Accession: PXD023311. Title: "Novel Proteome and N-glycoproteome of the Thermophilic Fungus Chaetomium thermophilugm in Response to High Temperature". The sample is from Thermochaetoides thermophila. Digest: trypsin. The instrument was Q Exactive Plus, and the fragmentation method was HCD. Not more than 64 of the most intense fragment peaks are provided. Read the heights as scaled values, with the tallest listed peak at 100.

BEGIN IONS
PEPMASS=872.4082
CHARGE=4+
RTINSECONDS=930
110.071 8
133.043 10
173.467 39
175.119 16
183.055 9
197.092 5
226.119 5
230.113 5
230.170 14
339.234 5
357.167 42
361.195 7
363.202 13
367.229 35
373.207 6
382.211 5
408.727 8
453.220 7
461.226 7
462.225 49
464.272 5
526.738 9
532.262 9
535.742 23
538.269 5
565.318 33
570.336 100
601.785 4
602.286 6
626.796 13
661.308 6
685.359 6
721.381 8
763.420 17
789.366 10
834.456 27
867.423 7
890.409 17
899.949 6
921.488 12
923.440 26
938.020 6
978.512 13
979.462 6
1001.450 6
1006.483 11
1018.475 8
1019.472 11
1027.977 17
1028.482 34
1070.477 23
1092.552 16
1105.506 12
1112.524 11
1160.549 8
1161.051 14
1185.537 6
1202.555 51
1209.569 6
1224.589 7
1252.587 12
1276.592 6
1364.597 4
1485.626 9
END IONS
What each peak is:
175.12 y1 +R
570.34 y5
685.36 y6 +D
1276.59 y11
979.46 y18++
1027.98 y19++ +P
1160.55 y22++ +PPA
367.23 b1 +(+229.16)-H
721.38 b4 +PQE
361.20 b4++
923.44 b6 +SD
462.23 b6++
1070.48 b7 +M(+15.99)
535.74 b7++
1019.47 y19-NH3++
453.22 b6-H2O++
1006.48 b7-CH4SO
526.74 b7-H2O++
339.23 a1
363.20 internal PPPA
110.07 imm(H)
230.17 intact tag
1028.48 y19++ 13C
1161.05 y22++ 13C
ID: (+229.16)-HPQESDM(+15.99)PPPAPPSSATHTYNQADDPGIQR [90%]
Mods: a TMT 6/10/11-plex tag on the N-terminus and oxidation on M7 | Chemical formula: C145[13C]4H225N42[15N]O52S | Precursor error: -2.1 ppm | Bonds covered: 11 of 29 | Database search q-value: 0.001 | From protein: non-specific serine/threonine protein kinase (CTHT_0041130, G0SA62) | Precursor neutral mass: 3485.604 Da | Residues the ladder does not order: P2-E4, S5-D6, P9-A11, P13-T19, Y20-D24, P26-Q29